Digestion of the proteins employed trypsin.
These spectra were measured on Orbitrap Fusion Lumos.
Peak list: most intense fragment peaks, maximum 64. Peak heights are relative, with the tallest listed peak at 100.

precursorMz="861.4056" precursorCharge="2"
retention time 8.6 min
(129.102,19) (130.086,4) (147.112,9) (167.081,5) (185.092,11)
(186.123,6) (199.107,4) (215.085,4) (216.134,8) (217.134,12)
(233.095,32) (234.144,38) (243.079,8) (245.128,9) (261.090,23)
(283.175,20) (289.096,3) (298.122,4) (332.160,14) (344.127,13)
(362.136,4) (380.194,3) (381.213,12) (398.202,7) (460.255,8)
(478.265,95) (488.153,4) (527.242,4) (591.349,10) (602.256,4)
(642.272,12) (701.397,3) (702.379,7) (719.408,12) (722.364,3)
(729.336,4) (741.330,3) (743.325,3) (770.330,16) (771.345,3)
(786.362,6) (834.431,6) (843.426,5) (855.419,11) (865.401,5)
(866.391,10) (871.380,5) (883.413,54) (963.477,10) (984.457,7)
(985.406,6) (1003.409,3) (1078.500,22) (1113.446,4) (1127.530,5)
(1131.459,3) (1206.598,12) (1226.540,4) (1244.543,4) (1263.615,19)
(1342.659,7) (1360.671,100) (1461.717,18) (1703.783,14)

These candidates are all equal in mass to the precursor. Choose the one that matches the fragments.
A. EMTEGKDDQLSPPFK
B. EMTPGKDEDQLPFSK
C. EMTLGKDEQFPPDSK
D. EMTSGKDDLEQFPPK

EMTPGKDEDQLPFSK, labeled B.

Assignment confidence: 99%
Annotated peaks: 147.11 is y1 | 234.14 is y2 | 381.21 is y3 | 478.27 is y4 | 591.35 is y5 | 719.41 is y6 | 834.43 is y7 | 963.48 is y8 | 1078.50 is y9 | 1206.60 is y10 | 1263.62 is y11 | 1360.67 is y12 | 1461.72 is y13 | 261.09 is b2 | 362.14 is b3 | 1003.41 is b9 | 1131.46 is b10 | 1244.54 is b11 | 129.10 is y1-H2O | 130.09 is y1-NH3 | 216.13 is y2-H2O | 460.26 is y4-H2O | 701.40 is y6-H2O | 702.38 is y6-NH3 | 1342.66 is y12-H2O | 722.36 is y13-H2O 2+ | 243.08 is b2-H2O | 344.13 is b3-H2O | 1113.45 is b10-H2O | 1226.54 is b11-H2O | 233.10 is a2 | 186.12 is int GK | 199.11 is int TP | 217.13 is int PF-CO | 245.13 is int PF | 283.18 is int PGK | 332.16 is int PFS | 398.20 is int PGKD | 527.24 is int PGKDE | 642.27 is int PGKDED